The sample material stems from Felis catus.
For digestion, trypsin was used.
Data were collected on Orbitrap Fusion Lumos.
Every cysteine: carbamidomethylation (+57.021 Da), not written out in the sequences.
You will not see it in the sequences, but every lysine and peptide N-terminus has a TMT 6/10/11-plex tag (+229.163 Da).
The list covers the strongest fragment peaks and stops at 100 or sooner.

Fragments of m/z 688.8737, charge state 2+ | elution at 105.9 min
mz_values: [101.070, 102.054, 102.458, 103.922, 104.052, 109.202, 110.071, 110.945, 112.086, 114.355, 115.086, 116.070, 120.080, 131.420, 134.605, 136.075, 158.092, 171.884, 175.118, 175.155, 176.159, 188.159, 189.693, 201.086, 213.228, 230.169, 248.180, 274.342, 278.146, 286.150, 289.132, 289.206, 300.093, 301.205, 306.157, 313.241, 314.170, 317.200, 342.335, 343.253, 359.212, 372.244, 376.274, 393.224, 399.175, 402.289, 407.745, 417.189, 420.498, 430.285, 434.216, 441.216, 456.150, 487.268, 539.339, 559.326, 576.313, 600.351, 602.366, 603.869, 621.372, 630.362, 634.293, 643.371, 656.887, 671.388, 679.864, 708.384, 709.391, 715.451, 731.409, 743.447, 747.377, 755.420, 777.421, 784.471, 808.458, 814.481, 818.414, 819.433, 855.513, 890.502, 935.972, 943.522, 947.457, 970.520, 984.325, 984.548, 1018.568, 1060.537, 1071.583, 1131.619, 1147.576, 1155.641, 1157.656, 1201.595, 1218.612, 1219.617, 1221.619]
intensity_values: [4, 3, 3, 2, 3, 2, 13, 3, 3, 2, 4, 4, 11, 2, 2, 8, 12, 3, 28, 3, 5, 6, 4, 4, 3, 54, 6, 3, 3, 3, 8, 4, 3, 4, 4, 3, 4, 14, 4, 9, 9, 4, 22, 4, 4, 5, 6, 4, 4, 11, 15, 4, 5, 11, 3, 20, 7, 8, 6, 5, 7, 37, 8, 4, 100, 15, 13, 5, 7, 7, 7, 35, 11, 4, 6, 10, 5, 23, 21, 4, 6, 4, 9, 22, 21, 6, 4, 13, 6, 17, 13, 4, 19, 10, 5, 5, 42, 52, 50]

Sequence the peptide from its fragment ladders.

Since the precursor at m/z 688.8737 has charge 2+, its neutral mass is 1375.733 Da.

Beginning at water plus a proton (19.018), read the y ions from the C-terminus:
y1 175.118: +156.100 = R
y2 306.157: +131.039 = M
y3 434.216: +128.059 = Q
y5 634.293: +200.077 = a gap that could be A + E
y6 747.377: +113.084 = L/I
y7 818.414: +71.037 = A
y8 947.457: +129.043 = E
y9 1060.537: +113.080 = L/I
Intact peptide (MH+) less the final y ion: 316.20 = S with the terminal +229.16

b ladder, starting at 1.007 for a proton, read from the N-terminus:
b1 317.200: +316.193 = S with the terminal +229.16
b2 430.285: +113.085 = L/I
b3 559.326: +129.041 = E
b4 630.362: +71.036 = A
b5 743.447: +113.085 = L/I
b6 814.481: +71.034 = A
b7 943.522: +129.041 = E
b8 1071.583: +128.061 = Q
From the final b ion to the full peptide (MH+, water subtracted): 287.15 = a gap that could be M + R, or T + W

Assigned peptide SLEAIAEQMR, theoretical mass 1375.733 Da. Telling L from I takes more than these masses.

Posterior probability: 99%
Annotation: intact tag = 230.17, b4 = 630.36, b5 = 743.45, y1 = 175.12, b6 = 814.48, b7 = 943.52, y8 = 947.46, y7 = 818.41, b3 = 559.33, y9 = 1060.54, y3 = 434.22, b1 = 317.20, b8 = 1071.58, p-H2O 2+ = 679.86, y1-NH3 = 158.09, y6 = 747.38, b2 = 430.29, y2-NH3 = 289.13, y5 = 634.29, a5 = 715.45, a4 = 602.37, a2 = 402.29, internal LEA = 314.17, a1 = 289.21, imm. Q = 101.07, y3-NH3 = 417.19, y2 = 306.16, imm. M = 104.05, imm. R-NH3 = 112.09, imm. E = 102.05